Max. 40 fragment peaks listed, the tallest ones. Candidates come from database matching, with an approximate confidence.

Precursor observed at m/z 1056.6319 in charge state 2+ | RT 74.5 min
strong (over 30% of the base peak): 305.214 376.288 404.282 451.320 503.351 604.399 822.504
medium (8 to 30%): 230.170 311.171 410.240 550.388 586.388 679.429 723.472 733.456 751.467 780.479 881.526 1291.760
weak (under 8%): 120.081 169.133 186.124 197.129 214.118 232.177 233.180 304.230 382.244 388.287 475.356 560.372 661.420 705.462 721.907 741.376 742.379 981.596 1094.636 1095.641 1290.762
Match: [TMTpro]-VVTFAPVNVTTEVK[TMTpro] [99%]
Calculated mass: 2111.2487 Da
Precursor mass error: +0.2 ppm
Share of listed intensity explained: 90%
Marked peaks: 120.081 -> immonium F, 169.133 -> int PV-CO, 186.124 -> int VN-CO, 197.129 -> int PV, 214.118 -> int VN, 305.214 -> cleaved tag, 311.171 -> int PVN, 376.288 -> a1, 404.282 -> b1, 410.240 -> int PVNV, 451.320 -> y1, 475.356 -> a2, 503.351 -> b2, 550.388 -> y2, 586.388 -> b3-H2O, 604.399 -> b3, 661.420 -> y3-H2O, 679.429 -> y3, 723.472 -> a4, 733.456 -> b4-H2O, 751.467 -> b4, 780.479 -> y4, 822.504 -> b5, 881.526 -> y5, 1094.636 -> y7, 1290.762 -> y9, 1291.760 -> y9 isotope

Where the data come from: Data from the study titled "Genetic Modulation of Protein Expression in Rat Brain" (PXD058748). Species sampled: Rattus norvegicus. Sample details: material: whole brain. Protease for the digest: trypsin. Instrument: Orbitrap Fusion (fragmentation by HCD).